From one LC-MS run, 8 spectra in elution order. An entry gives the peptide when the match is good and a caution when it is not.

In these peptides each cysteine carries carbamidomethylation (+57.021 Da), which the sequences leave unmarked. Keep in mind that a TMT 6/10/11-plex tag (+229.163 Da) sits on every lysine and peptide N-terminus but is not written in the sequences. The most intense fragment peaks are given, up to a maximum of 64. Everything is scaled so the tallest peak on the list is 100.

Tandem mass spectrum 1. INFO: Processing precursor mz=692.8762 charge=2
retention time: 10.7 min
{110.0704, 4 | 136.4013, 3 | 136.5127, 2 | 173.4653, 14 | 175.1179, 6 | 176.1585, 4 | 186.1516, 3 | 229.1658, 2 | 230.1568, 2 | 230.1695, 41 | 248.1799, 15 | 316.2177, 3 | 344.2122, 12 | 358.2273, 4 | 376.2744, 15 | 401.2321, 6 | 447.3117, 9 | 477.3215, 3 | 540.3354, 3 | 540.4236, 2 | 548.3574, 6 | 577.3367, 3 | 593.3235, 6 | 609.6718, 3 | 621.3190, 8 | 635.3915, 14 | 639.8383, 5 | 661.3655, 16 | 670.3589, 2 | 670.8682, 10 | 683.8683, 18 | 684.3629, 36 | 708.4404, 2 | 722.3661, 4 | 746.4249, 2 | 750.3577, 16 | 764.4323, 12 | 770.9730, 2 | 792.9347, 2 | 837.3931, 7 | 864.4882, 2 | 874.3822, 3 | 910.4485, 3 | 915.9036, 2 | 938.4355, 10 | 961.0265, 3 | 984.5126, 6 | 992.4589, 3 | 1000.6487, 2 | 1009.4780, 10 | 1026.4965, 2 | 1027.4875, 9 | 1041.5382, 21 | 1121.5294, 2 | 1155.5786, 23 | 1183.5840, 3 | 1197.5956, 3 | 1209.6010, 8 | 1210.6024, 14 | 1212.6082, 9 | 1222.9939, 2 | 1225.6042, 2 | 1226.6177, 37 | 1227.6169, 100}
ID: not identified

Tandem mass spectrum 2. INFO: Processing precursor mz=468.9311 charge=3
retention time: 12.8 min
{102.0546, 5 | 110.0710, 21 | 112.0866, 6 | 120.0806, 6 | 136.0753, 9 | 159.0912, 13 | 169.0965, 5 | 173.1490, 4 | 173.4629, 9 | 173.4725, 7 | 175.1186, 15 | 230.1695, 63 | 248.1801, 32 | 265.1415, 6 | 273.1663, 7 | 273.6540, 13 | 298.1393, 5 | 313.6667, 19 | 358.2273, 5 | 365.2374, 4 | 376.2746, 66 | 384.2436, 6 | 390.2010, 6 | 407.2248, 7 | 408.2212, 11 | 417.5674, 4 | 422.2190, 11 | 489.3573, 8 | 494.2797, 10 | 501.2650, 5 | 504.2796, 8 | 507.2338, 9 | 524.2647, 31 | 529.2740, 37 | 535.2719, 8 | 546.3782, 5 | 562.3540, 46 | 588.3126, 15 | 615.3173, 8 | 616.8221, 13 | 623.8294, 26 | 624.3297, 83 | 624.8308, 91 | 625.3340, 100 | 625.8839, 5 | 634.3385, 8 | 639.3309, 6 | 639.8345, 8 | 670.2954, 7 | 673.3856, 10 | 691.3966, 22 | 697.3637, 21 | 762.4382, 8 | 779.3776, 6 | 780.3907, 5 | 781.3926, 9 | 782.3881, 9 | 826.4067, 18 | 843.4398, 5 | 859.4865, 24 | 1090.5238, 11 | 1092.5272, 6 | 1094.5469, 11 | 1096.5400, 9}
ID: CRPAEWK
Confidence in the match: confident, 99%
PTMs: only the fixed ones
Bonds covered: 6 of 6
Protein match: NADH-ubiquinone oxidoreductase (CTHT_0010950, G0S0R3)
Protein positions: 112-118
Cleavage: one end was not made by the enzyme
Order not fixed by the main ion series: none
Marked peaks: [(376.27, "y1"), (562.35, "y2"), (691.40, "y3"), (762.44, "y4"), (859.49, "y5"), (390.20, "b1"), (273.65, "b2++"), (843.44, "b5"), (422.22, "b5++"), (273.17, "y2-NH3++"), (673.39, "y3-H2O"), (529.27, "b2-NH3"), (265.14, "b2-NH3++"), (313.67, "b3-NH3++"), (697.36, "b4-NH3"), (826.41, "b5-NH3"), (169.10, "int(PA)"), (298.14, "int(PAE)"), (102.05, "immonium E"), (112.09, "immonium R-NH3"), (159.09, "immonium W"), (230.17, "cleaved tag")]

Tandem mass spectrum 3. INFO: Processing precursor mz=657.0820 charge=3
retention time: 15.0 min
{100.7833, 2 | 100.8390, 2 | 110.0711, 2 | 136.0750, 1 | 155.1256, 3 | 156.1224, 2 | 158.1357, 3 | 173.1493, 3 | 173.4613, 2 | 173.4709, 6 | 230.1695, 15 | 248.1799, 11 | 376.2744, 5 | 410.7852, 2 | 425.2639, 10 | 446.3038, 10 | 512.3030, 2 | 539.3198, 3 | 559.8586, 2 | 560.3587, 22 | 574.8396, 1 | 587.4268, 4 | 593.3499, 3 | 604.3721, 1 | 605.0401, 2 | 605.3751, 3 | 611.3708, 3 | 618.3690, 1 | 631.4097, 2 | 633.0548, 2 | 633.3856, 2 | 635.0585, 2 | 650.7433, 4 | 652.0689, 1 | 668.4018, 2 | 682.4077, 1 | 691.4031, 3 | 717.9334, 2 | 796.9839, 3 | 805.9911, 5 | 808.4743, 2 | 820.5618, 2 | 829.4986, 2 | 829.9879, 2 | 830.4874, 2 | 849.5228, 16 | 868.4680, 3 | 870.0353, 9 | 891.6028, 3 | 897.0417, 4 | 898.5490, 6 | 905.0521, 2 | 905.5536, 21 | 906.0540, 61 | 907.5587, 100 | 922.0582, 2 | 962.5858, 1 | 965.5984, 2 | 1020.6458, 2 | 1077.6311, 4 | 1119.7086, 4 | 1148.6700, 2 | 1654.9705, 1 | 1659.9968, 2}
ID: KFDVEASKK as its M+1 isotope
Confidence in the match: confident, 99%
PTMs: only the fixed ones
Bonds covered: 6 of 8
Protein match: CRAL-TRIO domain-containing protein (CTHT_0016350, G0S286)
Protein positions: 72-80
Order not fixed by the main ion series: F2-D3, S7-K8
Marked peaks: [(376.27, "y1"), (820.56, "y3"), (410.79, "y3++"), (891.60, "y4"), (446.30, "y4++"), (1020.65, "y5"), (1119.71, "y6"), (560.36, "y6++"), (691.40, "y8++"), (587.43, "b1"), (849.52, "b3"), (425.26, "b3++"), (1077.63, "b5"), (539.32, "b5++"), (1148.67, "b6"), (574.84, "b6++"), (796.98, "b8++"), (682.41, "y8-H2O++"), (650.74, "precursor-H2O+++"), (230.17, "cleaved tag")]

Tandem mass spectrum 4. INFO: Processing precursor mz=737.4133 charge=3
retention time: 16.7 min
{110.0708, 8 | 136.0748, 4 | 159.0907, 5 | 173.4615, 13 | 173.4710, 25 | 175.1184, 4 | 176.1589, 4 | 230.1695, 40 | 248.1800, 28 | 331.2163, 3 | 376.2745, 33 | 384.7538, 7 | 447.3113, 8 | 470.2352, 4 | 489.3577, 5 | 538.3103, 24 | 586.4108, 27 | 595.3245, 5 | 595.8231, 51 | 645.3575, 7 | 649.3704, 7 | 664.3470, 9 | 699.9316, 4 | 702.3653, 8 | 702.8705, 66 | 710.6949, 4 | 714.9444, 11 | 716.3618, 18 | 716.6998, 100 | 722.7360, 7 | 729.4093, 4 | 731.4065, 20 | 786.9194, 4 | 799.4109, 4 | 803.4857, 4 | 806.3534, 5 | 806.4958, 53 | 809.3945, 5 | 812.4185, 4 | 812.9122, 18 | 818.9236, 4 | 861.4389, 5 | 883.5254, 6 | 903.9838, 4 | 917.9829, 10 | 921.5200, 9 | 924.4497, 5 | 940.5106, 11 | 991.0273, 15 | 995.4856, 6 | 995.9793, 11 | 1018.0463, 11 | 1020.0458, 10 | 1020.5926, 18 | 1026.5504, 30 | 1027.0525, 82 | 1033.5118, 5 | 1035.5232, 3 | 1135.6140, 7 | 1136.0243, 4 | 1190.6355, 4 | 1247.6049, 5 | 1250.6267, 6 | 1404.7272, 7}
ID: unknown

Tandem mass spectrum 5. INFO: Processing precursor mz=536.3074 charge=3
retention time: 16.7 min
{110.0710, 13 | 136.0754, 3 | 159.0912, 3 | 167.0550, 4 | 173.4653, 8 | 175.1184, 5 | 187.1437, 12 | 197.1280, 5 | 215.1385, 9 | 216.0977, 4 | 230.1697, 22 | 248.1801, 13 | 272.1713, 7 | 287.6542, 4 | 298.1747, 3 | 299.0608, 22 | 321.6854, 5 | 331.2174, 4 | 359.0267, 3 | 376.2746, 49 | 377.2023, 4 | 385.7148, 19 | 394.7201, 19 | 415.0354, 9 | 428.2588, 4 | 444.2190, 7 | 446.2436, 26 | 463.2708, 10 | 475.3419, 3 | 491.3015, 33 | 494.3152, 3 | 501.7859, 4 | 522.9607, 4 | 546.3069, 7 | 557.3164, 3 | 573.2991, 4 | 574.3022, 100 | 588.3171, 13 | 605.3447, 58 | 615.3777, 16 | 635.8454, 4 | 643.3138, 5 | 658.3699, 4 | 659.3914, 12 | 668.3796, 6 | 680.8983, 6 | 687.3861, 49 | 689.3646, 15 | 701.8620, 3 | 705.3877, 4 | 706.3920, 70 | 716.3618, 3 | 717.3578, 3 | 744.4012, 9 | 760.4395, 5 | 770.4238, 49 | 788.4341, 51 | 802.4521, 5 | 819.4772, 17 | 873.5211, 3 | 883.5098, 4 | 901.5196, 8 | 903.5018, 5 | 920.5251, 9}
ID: TN[+0.9840]QITITNDK
Confidence in the match: confident, 99%
PTMs: deamidation on N2
Bonds covered: 9 of 9
Protein match: Heat shock protein 70-like protein (CTHT_0007430, G0RYP6)
Protein positions: 497-506
Order not fixed by the main ion series: none
Marked peaks: [(376.27, "y1"), (491.30, "y2"), (605.34, "y3"), (706.39, "y4"), (819.48, "y5"), (920.53, "y6"), (331.22, "b1"), (446.24, "b2"), (574.30, "b3"), (687.39, "b4"), (788.43, "b5"), (901.52, "b6"), (588.32, "y3-NH3"), (689.36, "y4-NH3"), (802.45, "y5-NH3"), (903.50, "y6-NH3"), (770.42, "b5-H2O"), (883.51, "b6-H2O"), (546.31, "a3"), (659.39, "a4"), (760.44, "a5"), (873.52, "a6"), (187.14, "int(IT-CO)"), (197.13, "int(IT-H2O)"), (215.14, "int(IT)"), (216.10, "int(TN)"), (230.17, "cleaved tag")]

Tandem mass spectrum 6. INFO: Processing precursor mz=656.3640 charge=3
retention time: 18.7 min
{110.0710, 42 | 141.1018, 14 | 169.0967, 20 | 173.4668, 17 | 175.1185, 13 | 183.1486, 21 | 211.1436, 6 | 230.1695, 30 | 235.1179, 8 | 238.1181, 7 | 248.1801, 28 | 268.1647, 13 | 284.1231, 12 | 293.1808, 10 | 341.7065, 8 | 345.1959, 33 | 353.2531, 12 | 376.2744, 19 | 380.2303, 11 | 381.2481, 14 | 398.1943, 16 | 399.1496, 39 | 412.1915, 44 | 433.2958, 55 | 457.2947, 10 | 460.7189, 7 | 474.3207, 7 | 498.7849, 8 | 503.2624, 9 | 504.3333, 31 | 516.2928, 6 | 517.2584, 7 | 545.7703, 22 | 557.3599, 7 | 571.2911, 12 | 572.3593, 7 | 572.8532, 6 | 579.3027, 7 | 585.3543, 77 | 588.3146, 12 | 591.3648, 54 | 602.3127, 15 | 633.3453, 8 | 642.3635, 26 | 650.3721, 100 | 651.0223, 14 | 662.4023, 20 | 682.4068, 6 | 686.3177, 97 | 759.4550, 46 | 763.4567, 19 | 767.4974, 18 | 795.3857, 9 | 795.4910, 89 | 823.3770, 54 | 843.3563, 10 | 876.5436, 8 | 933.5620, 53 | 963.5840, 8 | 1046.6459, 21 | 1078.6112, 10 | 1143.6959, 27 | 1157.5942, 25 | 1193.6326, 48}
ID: DPEDHPLGLIPHQIR as its M+1 isotope
Confidence in the match: confident, 99%
PTMs: only the fixed ones
Bonds covered: 10 of 14
Protein match: Ubiquitin-like modifier-activating enzyme ATG7 (CTHT_0052280, G0SDM2)
Protein positions: 597-611
Order not fixed by the main ion series: P2-E3, P11-I14
Marked peaks: [(175.12, "y1"), (650.37, "y5"), (763.46, "y6"), (876.54, "y7"), (933.56, "y8"), (1046.65, "y9"), (1143.70, "y10"), (345.20, "b1"), (571.29, "b3"), (686.32, "b4"), (823.38, "b5"), (412.19, "b5++"), (460.72, "b6++"), (517.26, "b7++"), (545.77, "b8++"), (602.31, "b9++"), (633.35, "y5-NH3"), (795.39, "a5"), (268.16, "int(PLG)"), (381.25, "int(PLGL)"), (110.07, "immonium H"), (230.17, "cleaved tag")]

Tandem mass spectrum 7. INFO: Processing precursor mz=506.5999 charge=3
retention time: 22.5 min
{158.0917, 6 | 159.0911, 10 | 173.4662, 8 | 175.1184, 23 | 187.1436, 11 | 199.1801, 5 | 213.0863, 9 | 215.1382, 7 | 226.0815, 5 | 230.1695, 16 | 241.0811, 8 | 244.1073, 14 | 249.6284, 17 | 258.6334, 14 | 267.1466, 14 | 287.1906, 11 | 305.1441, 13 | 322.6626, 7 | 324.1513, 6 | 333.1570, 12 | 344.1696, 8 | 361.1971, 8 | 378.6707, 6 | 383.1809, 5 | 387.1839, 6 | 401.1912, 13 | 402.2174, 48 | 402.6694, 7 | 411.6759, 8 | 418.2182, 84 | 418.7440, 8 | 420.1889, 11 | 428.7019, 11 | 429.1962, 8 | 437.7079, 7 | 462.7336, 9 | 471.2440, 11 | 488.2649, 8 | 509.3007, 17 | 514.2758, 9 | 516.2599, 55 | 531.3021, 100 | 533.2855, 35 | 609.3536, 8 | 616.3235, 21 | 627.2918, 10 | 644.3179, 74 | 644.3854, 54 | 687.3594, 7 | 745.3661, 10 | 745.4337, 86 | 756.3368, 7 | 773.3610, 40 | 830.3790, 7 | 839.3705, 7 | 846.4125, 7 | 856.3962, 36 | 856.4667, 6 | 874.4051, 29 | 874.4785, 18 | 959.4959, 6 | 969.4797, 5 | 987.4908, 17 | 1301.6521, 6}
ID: GN[+0.9840]NQETLIGWR
Confidence in the match: confident, 98%
PTMs: deamidation on N2
Bonds covered: 10 of 10
Protein match: lytic cellulose monooxygenase (C4-dehydrogenating) (CTHT_0025030, G0S5P8)
Protein positions: 47-57
Order not fixed by the main ion series: none
Marked peaks: [(175.12, "y1"), (361.20, "y2"), (418.22, "y3"), (531.30, "y4"), (644.39, "y5"), (745.43, "y6"), (874.48, "y7"), (287.19, "b1"), (402.22, "b2"), (516.26, "b3"), (644.32, "b4"), (773.36, "b5"), (874.41, "b6"), (987.49, "b7"), (158.09, "y1-NH3"), (344.17, "y2-NH3"), (401.19, "y3-NH3"), (514.28, "y4-NH3"), (856.47, "y7-H2O"), (627.29, "b4-NH3"), (756.34, "b5-NH3"), (856.40, "b6-H2O"), (969.48, "b7-H2O"), (488.26, "a3"), (616.32, "a4"), (745.37, "a5"), (846.41, "a6"), (959.50, "a7"), (187.14, "int(TL-CO)"), (215.14, "int(TL)"), (244.11, "int(GW)"), (159.09, "immonium W"), (230.17, "cleaved tag")]

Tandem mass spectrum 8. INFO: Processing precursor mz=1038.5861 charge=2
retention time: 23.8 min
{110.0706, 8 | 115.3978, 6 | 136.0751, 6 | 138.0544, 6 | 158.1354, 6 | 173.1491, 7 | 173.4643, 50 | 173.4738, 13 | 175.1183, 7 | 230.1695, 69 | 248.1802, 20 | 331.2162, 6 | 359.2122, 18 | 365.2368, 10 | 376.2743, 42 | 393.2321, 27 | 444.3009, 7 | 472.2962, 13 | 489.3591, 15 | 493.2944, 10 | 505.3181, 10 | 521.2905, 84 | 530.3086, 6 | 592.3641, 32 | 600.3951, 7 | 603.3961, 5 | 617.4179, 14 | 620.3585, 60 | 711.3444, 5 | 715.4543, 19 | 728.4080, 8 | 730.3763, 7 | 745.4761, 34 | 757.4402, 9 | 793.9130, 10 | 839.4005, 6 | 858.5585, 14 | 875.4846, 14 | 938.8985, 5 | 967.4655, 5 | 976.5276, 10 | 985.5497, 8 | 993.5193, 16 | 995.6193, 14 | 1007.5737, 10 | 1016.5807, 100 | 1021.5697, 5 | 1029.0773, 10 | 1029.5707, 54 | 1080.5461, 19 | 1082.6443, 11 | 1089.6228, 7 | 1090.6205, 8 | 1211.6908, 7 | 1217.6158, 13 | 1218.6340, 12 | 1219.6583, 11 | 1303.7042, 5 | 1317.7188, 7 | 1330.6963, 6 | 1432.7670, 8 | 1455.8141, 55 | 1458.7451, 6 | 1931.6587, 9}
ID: YQVPFESHIQQLK as its M+1 isotope
Confidence in the match: confident, 99%
PTMs: only the fixed ones
Bonds covered: 11 of 12
Protein match: nitric oxide dioxygenase (CTHT_0058780, G0SCY1)
Protein positions: 312-324
Order not fixed by the main ion series: P4-F5
Marked peaks: [(376.27, "y1"), (489.36, "y2"), (617.42, "y3"), (745.48, "y4"), (858.56, "y5"), (995.62, "y6"), (1082.64, "y7"), (1211.69, "y8"), (1455.81, "y10"), (728.41, "y10++"), (393.23, "b1"), (521.29, "b2"), (620.36, "b3"), (993.52, "b6"), (1080.55, "b7"), (1217.62, "b8"), (1330.70, "b9"), (1458.75, "b10"), (793.91, "b11++"), (600.40, "y3-NH3"), (365.24, "a1"), (493.29, "a2"), (592.36, "a3"), (1029.08, "precursor-H2O++"), (1029.57, "precursor-NH3++"), (711.34, "int(PFESHI)"), (110.07, "immonium H"), (136.08, "immonium Y"), (230.17, "cleaved tag")]

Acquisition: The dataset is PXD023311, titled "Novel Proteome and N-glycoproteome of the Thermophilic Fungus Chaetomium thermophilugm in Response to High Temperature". Sample species: Thermochaetoides thermophila. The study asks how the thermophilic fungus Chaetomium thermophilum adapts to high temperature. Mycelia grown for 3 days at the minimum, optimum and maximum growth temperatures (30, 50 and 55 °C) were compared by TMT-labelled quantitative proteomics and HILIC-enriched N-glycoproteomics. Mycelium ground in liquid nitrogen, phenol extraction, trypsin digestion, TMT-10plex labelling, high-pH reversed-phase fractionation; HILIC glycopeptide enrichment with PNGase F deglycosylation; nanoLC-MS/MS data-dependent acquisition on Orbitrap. Sample details: strain: CGMCC 3.17990; material: mycelium; medium: CCM medium; time: 3 days growth; temperature: 30, 50 and 55 °C mixed in one TMT set; fraction: 14. Enzyme used for proteolysis: trypsin. Precursors were fragmented using HCD; instrument: Q Exactive Plus.